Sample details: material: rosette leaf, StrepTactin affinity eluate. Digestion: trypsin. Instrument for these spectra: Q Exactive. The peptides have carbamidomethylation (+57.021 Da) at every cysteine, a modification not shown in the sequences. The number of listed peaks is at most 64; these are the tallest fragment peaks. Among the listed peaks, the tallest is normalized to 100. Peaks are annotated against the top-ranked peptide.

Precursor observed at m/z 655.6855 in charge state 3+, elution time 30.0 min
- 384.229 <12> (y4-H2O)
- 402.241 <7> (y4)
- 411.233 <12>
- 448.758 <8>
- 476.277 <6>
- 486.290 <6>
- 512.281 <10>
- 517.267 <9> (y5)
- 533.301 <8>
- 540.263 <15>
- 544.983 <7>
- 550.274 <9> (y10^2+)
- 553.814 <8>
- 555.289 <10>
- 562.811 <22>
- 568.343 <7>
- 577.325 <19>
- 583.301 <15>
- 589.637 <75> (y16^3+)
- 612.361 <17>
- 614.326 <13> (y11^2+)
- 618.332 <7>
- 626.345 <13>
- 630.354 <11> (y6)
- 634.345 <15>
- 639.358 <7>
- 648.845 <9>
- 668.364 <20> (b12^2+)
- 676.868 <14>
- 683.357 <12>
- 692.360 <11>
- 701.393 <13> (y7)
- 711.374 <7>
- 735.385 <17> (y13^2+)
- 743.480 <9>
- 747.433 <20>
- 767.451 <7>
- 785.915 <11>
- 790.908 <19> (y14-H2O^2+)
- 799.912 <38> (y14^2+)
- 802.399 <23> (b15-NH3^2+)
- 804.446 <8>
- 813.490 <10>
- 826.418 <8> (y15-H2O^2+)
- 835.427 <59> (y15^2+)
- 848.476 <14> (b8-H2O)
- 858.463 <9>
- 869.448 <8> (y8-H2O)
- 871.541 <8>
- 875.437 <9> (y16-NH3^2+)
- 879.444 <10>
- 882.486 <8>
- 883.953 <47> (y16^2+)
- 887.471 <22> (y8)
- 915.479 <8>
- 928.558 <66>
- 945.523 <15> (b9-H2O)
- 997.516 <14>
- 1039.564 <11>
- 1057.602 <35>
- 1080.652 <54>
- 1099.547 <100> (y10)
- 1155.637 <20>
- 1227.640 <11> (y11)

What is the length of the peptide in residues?
The peptide has 18 residues.

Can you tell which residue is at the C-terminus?
Lysine, K.

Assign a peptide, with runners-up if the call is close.
VVPAEIEKPDWAIDGTPK
Conf.: confident, 99%